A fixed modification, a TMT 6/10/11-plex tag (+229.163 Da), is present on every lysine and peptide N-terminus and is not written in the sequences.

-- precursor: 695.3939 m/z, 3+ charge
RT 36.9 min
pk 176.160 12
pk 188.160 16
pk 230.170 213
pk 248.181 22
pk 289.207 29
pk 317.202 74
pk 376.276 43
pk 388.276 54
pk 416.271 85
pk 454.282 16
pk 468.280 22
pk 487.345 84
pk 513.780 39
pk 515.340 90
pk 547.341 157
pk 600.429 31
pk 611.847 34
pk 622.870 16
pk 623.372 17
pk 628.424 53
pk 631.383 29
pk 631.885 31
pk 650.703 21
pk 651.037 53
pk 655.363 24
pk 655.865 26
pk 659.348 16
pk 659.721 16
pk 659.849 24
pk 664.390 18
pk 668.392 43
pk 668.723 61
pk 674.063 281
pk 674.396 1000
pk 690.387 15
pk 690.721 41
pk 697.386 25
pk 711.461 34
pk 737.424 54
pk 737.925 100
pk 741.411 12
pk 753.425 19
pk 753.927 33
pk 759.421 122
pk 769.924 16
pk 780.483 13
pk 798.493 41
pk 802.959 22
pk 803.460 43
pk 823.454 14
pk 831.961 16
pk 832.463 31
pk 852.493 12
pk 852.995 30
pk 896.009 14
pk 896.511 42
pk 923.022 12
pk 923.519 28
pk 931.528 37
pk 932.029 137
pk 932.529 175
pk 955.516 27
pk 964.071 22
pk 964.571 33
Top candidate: SVVLM(ox)SHLGRPDGNK [0.99]
Calculated monoisotopic mass: 2083.1614 Da; Error: -0.7 ppm; Explained intensity: 38%; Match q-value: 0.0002; Source protein: Phosphoglycerate kinase (Pgk, Q01604); Location: 56-70; Species: Drosophila melanogaster; Precursor neutral mass: 2083.160 Da; Order not fixed by the main ion series: H7-R10, P11-D12, G13-N14
Peak annotations: cleaved tag (230.17) | a1+ (289.21) | b1+ (317.20) | y1+ (376.28) | a2+ (388.28) | b2+ (416.27) | a3+ (487.35) | b3+ (515.34) | y3+ (547.34) | a4+ (600.43) | y9++ (611.85) | b4+ (628.42) | y10++ (655.36) | y10++ iso1 (655.87) | precursor-CH4SO+++ (674.06) | b5-CH4SO+ (711.46) | y5-H2O+ (741.41) | y5+ (759.42) | b6-CH4SO+ (798.49) | y7-NH3+ (955.52)

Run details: The analysed material came from Drosophila melanogaster. Experimental condition: run type: fraction series; strain: w1118; material: thorax (skeletal muscle), male; mixed conditions: age 1 week and 8 weeks; fraction: 11. The sample was digested using trypsin. Data were collected with HCD fragmentation on Orbitrap Fusion.